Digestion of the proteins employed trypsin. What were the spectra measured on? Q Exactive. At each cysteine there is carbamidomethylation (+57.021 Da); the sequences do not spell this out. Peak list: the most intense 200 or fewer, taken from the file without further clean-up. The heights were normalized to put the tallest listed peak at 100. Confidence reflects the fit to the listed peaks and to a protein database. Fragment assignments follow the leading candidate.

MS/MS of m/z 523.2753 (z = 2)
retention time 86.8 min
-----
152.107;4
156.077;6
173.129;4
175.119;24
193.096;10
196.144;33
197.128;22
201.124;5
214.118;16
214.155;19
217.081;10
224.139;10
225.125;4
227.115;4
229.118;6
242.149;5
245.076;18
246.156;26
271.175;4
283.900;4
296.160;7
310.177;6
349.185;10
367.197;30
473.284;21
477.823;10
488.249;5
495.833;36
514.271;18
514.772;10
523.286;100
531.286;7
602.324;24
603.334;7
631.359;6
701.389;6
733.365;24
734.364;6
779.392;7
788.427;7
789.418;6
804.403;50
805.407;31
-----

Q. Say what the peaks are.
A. y7 = 804.40, y7 13C = 805.41, y6 = 733.37, y5 = 602.32, y1 = 175.12, y4 = 473.28, a2 = 214.16, parent-H2O(2+) = 514.27, b2-H2O = 224.14, parent-H2O(2+) 13C = 514.77, b3-NH3 = 296.16, y6 13C = 734.36, b2 = 242.15, y2-NH3 = 271.18, b2-NH3 = 225.13

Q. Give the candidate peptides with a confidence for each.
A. QLAMENALR 99%

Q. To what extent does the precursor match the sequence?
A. Calculated m/z 523.2766 implies an error of -2.5 ppm.

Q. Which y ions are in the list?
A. y1, y4, y5, y6 and y7.

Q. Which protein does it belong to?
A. Periplasmic tail-specific protease (prc, Q9HYY3), residues 636 to 644.

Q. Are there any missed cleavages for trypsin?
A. None.